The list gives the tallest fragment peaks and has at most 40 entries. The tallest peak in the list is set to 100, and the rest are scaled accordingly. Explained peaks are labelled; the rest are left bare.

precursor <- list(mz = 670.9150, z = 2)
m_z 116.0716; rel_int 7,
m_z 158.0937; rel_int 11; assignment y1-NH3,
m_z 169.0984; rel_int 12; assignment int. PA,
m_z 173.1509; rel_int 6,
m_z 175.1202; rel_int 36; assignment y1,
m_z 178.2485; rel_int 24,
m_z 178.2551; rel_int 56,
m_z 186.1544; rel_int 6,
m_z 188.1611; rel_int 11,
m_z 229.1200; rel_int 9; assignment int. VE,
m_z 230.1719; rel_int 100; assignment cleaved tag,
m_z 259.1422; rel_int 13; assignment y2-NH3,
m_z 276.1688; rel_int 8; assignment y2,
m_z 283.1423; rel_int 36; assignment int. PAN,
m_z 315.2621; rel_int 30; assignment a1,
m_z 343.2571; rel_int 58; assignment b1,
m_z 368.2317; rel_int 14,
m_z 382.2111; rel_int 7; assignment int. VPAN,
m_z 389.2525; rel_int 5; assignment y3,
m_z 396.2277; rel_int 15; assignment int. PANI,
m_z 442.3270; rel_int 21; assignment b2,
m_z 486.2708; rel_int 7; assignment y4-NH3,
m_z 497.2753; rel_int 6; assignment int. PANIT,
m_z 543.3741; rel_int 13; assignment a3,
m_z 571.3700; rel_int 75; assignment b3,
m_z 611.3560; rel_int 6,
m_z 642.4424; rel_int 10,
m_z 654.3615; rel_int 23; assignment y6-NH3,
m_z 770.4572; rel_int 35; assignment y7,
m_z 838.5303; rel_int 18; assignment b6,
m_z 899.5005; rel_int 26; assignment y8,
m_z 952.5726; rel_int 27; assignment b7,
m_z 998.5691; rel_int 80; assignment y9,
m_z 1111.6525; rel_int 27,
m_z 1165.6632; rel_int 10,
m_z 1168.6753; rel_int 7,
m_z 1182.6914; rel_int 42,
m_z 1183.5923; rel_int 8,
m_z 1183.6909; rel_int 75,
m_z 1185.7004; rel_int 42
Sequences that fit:
- (tmt)-IVEVPANITR - 0.99
Error: +9.5 ppm; Share of listed intensity explained: 66%; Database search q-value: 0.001; From protein: Periplasmic binding protein (Dhaf_4265, B8FUK0); Residues: 81-90; Taxon: Desulfitobacterium hafniense

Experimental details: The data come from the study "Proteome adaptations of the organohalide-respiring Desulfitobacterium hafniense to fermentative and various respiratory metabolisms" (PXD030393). This sample is of Desulfitobacterium hafniense DCB-2 origin. enzyme=trypsin. Fragmentation was carried out by HCD, with Orbitrap Fusion Lumos as the instrument.